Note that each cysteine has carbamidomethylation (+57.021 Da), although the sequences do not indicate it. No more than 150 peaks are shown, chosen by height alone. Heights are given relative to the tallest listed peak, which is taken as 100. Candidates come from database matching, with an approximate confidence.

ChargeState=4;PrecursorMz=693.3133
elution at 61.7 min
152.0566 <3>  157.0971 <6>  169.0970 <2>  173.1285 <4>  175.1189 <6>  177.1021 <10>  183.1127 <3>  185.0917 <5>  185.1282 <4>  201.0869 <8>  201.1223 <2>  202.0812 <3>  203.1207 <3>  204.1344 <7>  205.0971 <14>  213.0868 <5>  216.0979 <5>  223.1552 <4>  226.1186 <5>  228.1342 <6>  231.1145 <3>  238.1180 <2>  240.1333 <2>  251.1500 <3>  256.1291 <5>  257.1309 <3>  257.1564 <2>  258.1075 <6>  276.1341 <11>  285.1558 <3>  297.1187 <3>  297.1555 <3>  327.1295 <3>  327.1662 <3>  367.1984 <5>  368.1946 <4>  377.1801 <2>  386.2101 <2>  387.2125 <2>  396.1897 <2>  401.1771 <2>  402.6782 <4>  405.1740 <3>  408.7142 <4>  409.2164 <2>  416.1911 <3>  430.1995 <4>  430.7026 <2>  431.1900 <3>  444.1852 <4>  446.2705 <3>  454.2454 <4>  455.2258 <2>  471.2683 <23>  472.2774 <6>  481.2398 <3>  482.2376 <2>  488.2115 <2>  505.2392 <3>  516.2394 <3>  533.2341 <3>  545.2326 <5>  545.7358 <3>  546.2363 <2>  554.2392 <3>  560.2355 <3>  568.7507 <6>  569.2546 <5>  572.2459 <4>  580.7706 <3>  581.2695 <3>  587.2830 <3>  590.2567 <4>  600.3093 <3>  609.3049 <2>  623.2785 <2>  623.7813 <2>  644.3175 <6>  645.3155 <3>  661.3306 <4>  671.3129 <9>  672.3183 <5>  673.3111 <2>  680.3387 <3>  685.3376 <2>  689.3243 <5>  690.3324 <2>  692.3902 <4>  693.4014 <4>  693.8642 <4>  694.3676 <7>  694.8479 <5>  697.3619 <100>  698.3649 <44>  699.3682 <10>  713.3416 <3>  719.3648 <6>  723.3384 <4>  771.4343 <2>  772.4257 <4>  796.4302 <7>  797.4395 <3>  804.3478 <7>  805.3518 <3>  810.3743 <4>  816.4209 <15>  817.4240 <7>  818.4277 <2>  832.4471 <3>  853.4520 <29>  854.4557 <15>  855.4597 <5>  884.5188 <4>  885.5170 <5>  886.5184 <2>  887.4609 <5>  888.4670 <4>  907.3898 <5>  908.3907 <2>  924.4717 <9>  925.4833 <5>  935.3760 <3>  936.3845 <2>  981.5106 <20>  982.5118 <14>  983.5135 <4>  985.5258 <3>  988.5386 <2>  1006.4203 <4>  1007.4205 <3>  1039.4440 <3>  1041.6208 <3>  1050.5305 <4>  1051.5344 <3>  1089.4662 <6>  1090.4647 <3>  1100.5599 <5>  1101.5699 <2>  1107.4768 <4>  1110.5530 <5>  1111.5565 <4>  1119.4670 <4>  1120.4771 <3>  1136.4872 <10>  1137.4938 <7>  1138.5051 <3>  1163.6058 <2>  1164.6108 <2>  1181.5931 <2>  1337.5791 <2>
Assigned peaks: y2 +GK = 204.13, y3 +Y = 367.20, y4 +N = 481.24, y5 +Q = 609.30, y6 +N = 723.34, y7 +S = 810.37, y9 +DN = 1039.44, y10 +P = 1136.49, y10^2 = 568.75, y12 +SN = 1337.58, b2 +MV = 231.11, b3 +R = 387.21, b5 +QE = 644.32, b6 +C = 804.35, b6^2 = 402.68, b7 +M = 935.38, b8 +A = 1006.42, b9 +T = 1107.48, b9^2 = 554.24, y8-NH3 = 907.39, y10-NH3 = 1119.47, y10-NH3^2 = 560.24, b9-H2O = 1089.47, b9-H2O^2 = 545.23, b11-H2O^2 = 623.28, a2 = 203.12, b9-H2O^2 iso1 = 545.74, b9-H2O^2 iso2 = 546.24, y10^2 iso1 = 569.25, b11-H2O^2 iso1 = 623.78, b5 iso1 = 645.32, b6 iso1 = 805.35, y8-NH3 iso1 = 908.39, b7 iso1 = 936.38, b8 iso1 = 1007.42, b9-H2O iso1 = 1090.46, y10-NH3 iso1 = 1120.48, y10 iso1 = 1137.49, y10 iso2 = 1138.51
Rank 1: MVRQECMATVGAVSNPDNSNQNYGK
Est. probability: 99%
Intensity explained: 18% | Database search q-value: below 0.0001 | Protein match: Large ribosomal subunit protein uL2 (rplB, Q5LW59) | Taxon: Ruegeria pomeroyi | Stretches of unproven order: M1-V2, Q4-E5, V10-V13, S14-N15, D17-N18, G24-K25
Probable co-eluting peptide: GFAEGAGVPEPQAR (2+, m/z 693.34): y1 = 175.12, b2 = 205.10, b3 = 276.13, b4 = 405.17, y4 = 471.27, b6 = 533.23, b7 = 590.26, y5 = 600.31, b8 = 689.32, y6 = 697.36, y7 = 796.43, y8 = 853.45, y10 = 981.51, y11 = 1110.55, y12 = 1181.59

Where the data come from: The study's record names Alteromonas macleodii and Ruegeria pomeroyi DSS-3. Recorded for this sample: strain: DSS-3; material: cells; medium: glucose + acetate. Cleaved with trypsin. Instrument | Orbitrap Fusion.